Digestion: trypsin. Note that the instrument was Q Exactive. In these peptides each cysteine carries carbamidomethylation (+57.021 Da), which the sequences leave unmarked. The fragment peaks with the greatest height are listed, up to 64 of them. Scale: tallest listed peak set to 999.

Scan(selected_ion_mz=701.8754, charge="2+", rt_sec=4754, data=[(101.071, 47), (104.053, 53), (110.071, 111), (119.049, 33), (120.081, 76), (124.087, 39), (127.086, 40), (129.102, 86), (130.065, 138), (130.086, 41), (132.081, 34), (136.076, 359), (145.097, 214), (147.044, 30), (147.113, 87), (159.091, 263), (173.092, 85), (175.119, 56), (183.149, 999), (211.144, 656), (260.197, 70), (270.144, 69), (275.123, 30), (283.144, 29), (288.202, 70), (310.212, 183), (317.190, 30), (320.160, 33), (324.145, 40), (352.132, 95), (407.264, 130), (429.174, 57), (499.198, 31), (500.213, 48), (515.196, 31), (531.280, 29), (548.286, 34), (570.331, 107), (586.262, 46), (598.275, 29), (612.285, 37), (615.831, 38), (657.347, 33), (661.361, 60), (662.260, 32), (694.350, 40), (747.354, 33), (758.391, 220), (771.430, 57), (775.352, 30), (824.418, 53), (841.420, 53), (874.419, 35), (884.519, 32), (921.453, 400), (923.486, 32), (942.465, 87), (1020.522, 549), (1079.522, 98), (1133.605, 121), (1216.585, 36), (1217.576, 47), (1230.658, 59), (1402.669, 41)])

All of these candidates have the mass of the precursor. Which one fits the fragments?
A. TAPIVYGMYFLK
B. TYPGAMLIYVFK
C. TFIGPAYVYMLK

A, peptide TAPIVYGMYFLK.

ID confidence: very strong
Annotated peaks: {"imm M": 104.053, "imm F": 120.081, "y1-H2O+": 129.102, "y1-NH3+": 130.086, "imm Y": 136.076, "a2+": 145.097, "y1+": 147.113, "b2+": 173.092, "y2+": 260.197, "b3+": 270.144, "PIV internal": 310.212, "VYG internal": 320.160, "YGM internal": 352.132, "y3+": 407.264, "GMYF internal": 499.198, "YGMY internal": 515.196, "y4+": 570.331, "y10++": 615.831, "y6+": 758.391, "y7+": 921.453, "y8+": 1020.522, "y9+": 1133.605, "y10+": 1230.658}